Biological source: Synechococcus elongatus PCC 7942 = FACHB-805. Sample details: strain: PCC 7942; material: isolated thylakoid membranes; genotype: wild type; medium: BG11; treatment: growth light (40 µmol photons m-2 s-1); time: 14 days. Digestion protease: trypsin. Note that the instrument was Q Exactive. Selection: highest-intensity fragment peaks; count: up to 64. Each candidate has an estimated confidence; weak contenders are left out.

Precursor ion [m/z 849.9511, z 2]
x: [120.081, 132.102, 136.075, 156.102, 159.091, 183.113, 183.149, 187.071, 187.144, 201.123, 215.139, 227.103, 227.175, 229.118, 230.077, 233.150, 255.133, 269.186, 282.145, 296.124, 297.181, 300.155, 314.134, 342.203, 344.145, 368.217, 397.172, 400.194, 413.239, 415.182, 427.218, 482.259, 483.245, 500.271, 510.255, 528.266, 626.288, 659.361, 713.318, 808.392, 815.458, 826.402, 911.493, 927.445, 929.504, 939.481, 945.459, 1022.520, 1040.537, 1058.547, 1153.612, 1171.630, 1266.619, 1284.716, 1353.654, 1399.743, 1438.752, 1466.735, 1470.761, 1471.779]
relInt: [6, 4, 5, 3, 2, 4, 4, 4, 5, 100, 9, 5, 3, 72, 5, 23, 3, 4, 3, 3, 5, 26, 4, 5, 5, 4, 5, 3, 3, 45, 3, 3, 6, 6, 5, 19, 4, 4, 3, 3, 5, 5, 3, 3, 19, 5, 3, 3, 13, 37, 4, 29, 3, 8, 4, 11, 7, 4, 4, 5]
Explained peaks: {"132.102": "y1", "233.150": "y2", "659.361": "y6", "815.458": "y7", "929.504": "y8", "1058.547": "y9", "1171.630": "y10", "1284.716": "y11", "1399.743": "y12", "229.118": "b2", "300.155": "b3", "415.182": "b4", "528.266": "b5", "1040.537": "b9", "1353.654": "b12", "215.139": "y2-H2O", "911.493": "y8-H2O", "1153.612": "y10-H2O", "282.145": "b3-H2O", "397.172": "b4-H2O", "510.255": "b5-H2O", "1022.520": "b9-H2O", "201.123": "a2", "500.271": "a5", "187.071": "internal AD", "227.103": "internal PE", "227.175": "internal LI", "296.124": "internal PES-H2O", "314.134": "internal PES", "342.203": "internal DLI", "400.194": "internal ENR", "413.239": "internal LADL", "427.218": "internal PESL"}
Best candidate: DLADLIENRPESLTL
Match confidence: 99%
Other possibilities: -
Matched intensity: 81%
Measured neutral mass: 1697.888 Da
Order not fixed by the main ion series: D1-L2, P10-S12